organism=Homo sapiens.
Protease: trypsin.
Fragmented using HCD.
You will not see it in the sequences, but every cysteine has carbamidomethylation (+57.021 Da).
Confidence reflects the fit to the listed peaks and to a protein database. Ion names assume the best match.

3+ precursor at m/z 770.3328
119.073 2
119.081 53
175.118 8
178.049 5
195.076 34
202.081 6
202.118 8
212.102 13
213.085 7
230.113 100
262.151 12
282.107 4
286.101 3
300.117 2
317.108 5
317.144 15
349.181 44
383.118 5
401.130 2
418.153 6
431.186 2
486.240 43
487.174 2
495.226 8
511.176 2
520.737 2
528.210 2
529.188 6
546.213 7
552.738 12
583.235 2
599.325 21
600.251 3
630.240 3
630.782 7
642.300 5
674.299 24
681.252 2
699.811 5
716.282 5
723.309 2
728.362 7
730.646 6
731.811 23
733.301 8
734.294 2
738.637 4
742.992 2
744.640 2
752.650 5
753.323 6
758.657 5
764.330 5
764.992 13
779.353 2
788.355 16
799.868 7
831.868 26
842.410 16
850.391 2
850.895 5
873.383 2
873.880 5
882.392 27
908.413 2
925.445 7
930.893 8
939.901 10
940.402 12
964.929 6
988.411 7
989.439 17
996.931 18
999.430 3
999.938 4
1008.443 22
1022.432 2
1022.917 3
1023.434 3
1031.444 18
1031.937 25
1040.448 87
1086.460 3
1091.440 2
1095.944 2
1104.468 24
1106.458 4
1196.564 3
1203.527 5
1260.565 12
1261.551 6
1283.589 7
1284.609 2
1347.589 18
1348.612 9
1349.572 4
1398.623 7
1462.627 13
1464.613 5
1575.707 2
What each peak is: 175.118 = y1, 262.151 = y2, 349.181 = y3, 486.240 = y4, 599.325 = y5, 728.362 = y6, 842.410 = y7, 989.439 = y8, 495.226 = y8^2+, 1104.468 = y9, 552.738 = y9^2+, 1203.527 = y10, 1260.565 = y11, 630.782 = y11^2+, 1347.589 = y12, 674.299 = y12^2+, 1462.627 = y13, 731.811 = y13^2+, 1575.707 = y14, 788.355 = y14^2+, 831.868 = y15^2+, 882.392 = y16^2+, 939.901 = y17^2+, 996.931 = y18^2+, 1040.448 = y19^2+, 230.113 = b2, 317.144 = b3, 431.186 = b4, 546.213 = b5, 734.294 = b7, 1106.458 = b11, 925.445 = y8-CH4SO, 1086.460 = y9-H2O, 520.737 = y9-CH4SO^2+, 1196.564 = y11-CH4SO, 1283.589 = y12-CH4SO, 642.300 = y12-CH4SO^2+, 1398.623 = y13-CH4SO, 699.811 = y13-CH4SO^2+, 779.353 = y14-H2O^2+, 799.868 = y15-CH4SO^2+, 850.391 = y16-CH4SO^2+, 873.383 = y16-H2O^2+, 873.880 = y16-NH3^2+, 930.893 = y17-H2O^2+, 964.929 = y18-CH4SO^2+, 988.411 = y18-NH3^2+, 1008.443 = y19-CH4SO^2+, 1031.937 = y19-NH3^2+, 212.102 = b2-H2O, 213.085 = b2-NH3, 300.117 = b3-NH3, 528.210 = b5-H2O, 529.188 = b5-NH3, 630.240 = b6-NH3, 716.282 = b7-H2O, 202.118 = a2, 764.330 = precursor-H2O^3+, 202.081 = int SN, 317.108 = int SND, 418.153 = int SNDT, 940.402 = y17^2+ 13C
Ranked matches:
1. TQSNDTSLDSGVDM[+15.9949]NELHSSR [99%]
Modifications: oxidation on M14; Chemical formula: C89H145N29O41S; Calculated monoisotopic mass: 2307.9873 Da; Explained intensity: 77%; Bonds covered: 19 of 20; Precursor neutral mass: 2307.977 Da; Order not shown by the fragments: T1-Q2